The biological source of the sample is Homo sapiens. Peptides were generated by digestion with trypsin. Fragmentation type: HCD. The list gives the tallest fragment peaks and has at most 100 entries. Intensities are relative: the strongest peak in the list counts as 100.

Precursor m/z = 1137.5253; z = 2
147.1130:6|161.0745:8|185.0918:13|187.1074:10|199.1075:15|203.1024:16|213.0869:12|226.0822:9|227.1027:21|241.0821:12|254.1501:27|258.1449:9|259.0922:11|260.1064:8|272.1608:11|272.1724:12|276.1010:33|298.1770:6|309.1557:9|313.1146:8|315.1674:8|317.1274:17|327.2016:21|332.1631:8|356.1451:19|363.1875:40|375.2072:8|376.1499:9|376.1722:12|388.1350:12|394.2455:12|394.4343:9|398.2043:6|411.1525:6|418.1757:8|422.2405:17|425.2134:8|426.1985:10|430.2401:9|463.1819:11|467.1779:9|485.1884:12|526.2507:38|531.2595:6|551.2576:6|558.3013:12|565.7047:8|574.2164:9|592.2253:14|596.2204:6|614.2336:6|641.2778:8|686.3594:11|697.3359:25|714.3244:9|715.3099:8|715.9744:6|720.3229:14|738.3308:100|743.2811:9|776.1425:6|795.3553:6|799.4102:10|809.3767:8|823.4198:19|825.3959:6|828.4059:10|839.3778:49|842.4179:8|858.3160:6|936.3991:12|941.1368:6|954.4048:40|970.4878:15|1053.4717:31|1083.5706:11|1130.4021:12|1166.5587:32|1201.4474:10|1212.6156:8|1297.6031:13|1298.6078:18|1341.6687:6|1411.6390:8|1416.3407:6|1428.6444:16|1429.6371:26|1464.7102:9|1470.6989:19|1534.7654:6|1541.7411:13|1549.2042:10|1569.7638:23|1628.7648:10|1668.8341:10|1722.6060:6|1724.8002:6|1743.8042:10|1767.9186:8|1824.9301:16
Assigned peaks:
- y1, 147.1130
- y3, 363.1875
- y4, 526.2507
- y5, 641.2778
- y6, 738.3308
- y7, 839.3778
- y8, 954.4048
- y9, 1053.4717
- y10, 1166.5587
- y11, 1297.6031
- y12, 1428.6444
- y14, 1628.7648
- b3, 272.1608
- b5, 531.2595
- y2-H2O, 258.1449
- y6-H2O, 720.3229
- y8-H2O, 936.3991
- y15-H2O, 1724.8002
- b3-H2O, 254.1501
- b7-H2O, 714.3244
- b7-NH3, 715.3099
- int NSL, 315.1674
- int GMQ, 317.1274
- int SLM, 332.1631
- int PDY, 376.1499
- int LMM, 376.1722
- int TGMQ, 418.1757
- int PDYS, 463.1819
- int PDYSE, 592.2253
- y11 13C, 1298.6078
- y12 13C, 1429.6371
Interpretation: LTGMQNSLMMLVDTPDYSEK via the M+1 peak
Match confidence: 60%
Close rivals: LTGMQN[+0.9840]SLMMLVDTPDYSEK (30%)
The 1 Da shift has two readings: isotope or deamidation.
Protein: Conserved oligomeric Golgi complex subunit 7 (COG7, P83436)
Location: 154-173
Organism: Homo sapiens
Measured neutral mass: 2273.036 Da (M+1 peak)